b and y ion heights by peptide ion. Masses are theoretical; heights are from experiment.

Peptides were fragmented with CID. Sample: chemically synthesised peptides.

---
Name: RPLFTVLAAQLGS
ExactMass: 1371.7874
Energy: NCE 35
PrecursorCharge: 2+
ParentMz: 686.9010
MZ: [254.161,276.155,367.245,404.214,449.779,475.251,485.298,514.314,546.288,549.327,605.869,615.361,634.380,659.372,714.430,758.441,827.514,859.488,898.551,969.588,1097.647,1119.641,1210.731]
rel_int: [2,5,2,6,8,6,15,4,7,55,100,6,61,17,9,2,14,2,19,19,32,2,2]
assignment: ["b_2","y_3","b_3","y_4","b_8^2","y_5","b_9^2","b_4","y_6","b_10^2","b_11^2","b_5","b_12^2","y_7","b_6","y_8","b_7","y_9","b_8","b_9","b_10","y_11","b_11"]

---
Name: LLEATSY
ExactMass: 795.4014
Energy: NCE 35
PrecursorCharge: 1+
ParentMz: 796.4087
MZ: [227.175,269.113,356.218,370.161,427.255,441.198,528.303,570.241,615.335,683.325]
rel_int: [3,7,12,11,32,12,85,38,100,1]
assignment: ["b_2","y_2","b_3","y_3","b_4","y_4","b_5","y_5","b_6","y_6"]

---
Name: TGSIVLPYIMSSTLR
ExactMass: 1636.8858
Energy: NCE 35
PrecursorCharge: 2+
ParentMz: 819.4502
MZ: [359.193,458.261,476.283,563.315,571.345,590.823,694.355,696.900,740.416,768.926,807.439,831.461,944.545,970.503,1067.555,1075.586,1162.618,1180.639,1279.708]
rel_int: [3,9,3,5,15,2,5,1,1,1,2,1,3,2,100,3,2,37,13]
assignment: ["b_4","b_5","y_4","y_5","b_6","y_10^2","y_6","y_12^2","y_13^2","y_14^2","y_7","b_8","b_9","y_8","y_9","b_10","b_11","y_10","y_11"]

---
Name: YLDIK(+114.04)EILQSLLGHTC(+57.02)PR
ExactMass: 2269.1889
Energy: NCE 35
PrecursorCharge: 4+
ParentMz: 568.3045
MZ: [243.115,277.155,364.169,390.201,392.182,420.711,427.896,465.591,477.253,495.269,505.266,508.605,520.769,533.250,551.811,584.798,589.317,615.840,627.012,641.340,659.356,665.354,697.882,703.049,727.330,747.404,762.404,876.446,883.473,989.530]
rel_int: [2,6,2,1,4,4,5,1,8,3,4,1,13,2,5,20,20,2,13,11,11,100,4,6,2,2,5,2,1,3]
assignment: ["y_6^3","b_2","y_6^2","y_10^3","b_3","y_7^2","y_11^3","y_12^3","y_8^2","b_7^2","b_4","y_13^3","y_9^2","y_4","b_8^2","y_10^2","y_14^3","b_9^2","y_15^3","y_11^2","b_10^2","y_16^3","y_12^2","y_17^3","y_6","b_5","y_13^2","b_6","y_14^2","b_7"]

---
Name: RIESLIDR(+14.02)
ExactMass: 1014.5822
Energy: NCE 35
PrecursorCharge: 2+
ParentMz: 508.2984
MZ: [189.135,270.192,304.162,399.235,417.246,486.267,530.330,599.351,617.362,712.435,746.404,827.462,859.488]
rel_int: [46,2,2,15,3,5,2,7,20,14,8,100,15]
assignment: ["y_1","b_2","y_2","b_3","y_3","b_4","y_4","b_5","y_5","b_6","y_6","b_7","y_7"]

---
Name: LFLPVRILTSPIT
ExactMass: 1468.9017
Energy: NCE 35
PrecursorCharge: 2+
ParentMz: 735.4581
MZ: [233.150,261.160,330.202,374.244,417.234,471.297,500.314,518.282,527.345,548.840,570.365,570.861,605.382,619.387,631.366,675.929,678.916,726.466,744.450,839.550,900.551,952.634,999.620,1053.682,1096.672,1140.714,1209.757,1237.767]
rel_int: [6,10,46,9,22,1,3,14,1,13,5,7,100,34,11,92,8,42,1,8,4,38,2,42,43,78,7,4]
assignment: ["y_2","b_2","y_3","b_3","y_4","b_4","y_9^2","y_5","b_9^2","y_10^2","b_5","b_10^2","y_11^2","b_11^2","y_6","b_12^2","y_12^2","b_6","y_7","b_7","y_8","b_8","y_9","b_9","y_10","b_10","y_11","b_11"]

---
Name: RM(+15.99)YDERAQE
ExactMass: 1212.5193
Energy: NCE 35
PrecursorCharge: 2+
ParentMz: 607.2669
MZ: [503.257,533.740,582.234,632.300]
rel_int: [10,10,60,100]
assignment: ["y_4","b_8^2","b_4","y_5"]

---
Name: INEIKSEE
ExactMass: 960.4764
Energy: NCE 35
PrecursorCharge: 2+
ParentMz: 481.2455
MZ: [148.060,228.134,246.619,277.103,357.177,364.135,407.719,424.703,470.261,492.230,598.356,605.314,685.388,734.357,814.430,848.400]
rel_int: [6,40,1,1,31,4,6,10,11,40,1,46,4,100,18,28]
assignment: ["y_1","b_2","y_4^2","y_2","b_3","y_3","b_7^2","y_7^2","b_4","y_4","b_5","y_5","b_6","y_6","b_7","y_7"]

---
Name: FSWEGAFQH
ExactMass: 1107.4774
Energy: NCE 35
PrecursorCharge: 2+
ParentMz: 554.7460
MZ: [156.077,235.108,284.135,421.187,431.204,437.696,481.212,502.241,559.262,607.251,678.288,688.305,825.357,874.384,953.415,961.416]
rel_int: [1,18,4,9,36,100,7,15,24,3,11,55,3,58,4,10]
assignment: ["y_1","b_2","y_2","b_3","y_3","y_7^2","y_8^2","y_4","y_5","b_5","b_6","y_6","b_7","y_7","b_8","y_8"]

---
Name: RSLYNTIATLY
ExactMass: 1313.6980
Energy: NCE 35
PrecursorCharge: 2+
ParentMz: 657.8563
MZ: [295.165,396.213,424.735,460.253,467.250,510.777,567.319,634.331,848.462,919.500,1020.547,1133.631]
rel_int: [22,7,7,7,19,44,100,11,41,26,41,19]
assignment: ["y_2","y_3","b_7^2","b_8^2","y_4","b_9^2","b_10^2","b_5","b_7","b_8","b_9","b_10"]

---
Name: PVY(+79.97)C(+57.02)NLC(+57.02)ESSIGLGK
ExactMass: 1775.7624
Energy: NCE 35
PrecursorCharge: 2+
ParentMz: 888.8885
MZ: [317.218,331.198,374.240,440.158,487.324,532.276,574.356,589.298,600.189,661.388,669.313,714.232,790.430,827.316,840.362,950.461,987.346,1063.545,1116.389,1177.588,1203.421,1290.453,1337.619,1403.537,1460.559,1573.643,1580.648,1630.664,1679.717]
rel_int: [7,2,44,34,18,2,21,1,15,54,3,26,50,58,15,100,15,34,32,36,12,5,42,9,10,15,52,5,2]
assignment: ["y_3","y_7^2","y_4","b_3","y_5","y_10^2","y_6","y_11^2","b_4","y_7","y_12^2","b_5","y_8","b_6","y_14^2","y_9","b_7","y_10","b_8","y_11","b_9","b_10","y_12","b_11","b_12","b_13","y_13","b_14","y_14"]

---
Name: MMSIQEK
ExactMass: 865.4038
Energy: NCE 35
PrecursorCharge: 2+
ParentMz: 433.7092
MZ: [263.088,350.120,368.189,404.214,517.298,604.330,735.371]
rel_int: [23,2,1,3,4,100,25]
assignment: ["b_2","b_3","y_6^2","y_3","y_4","y_5","y_6"]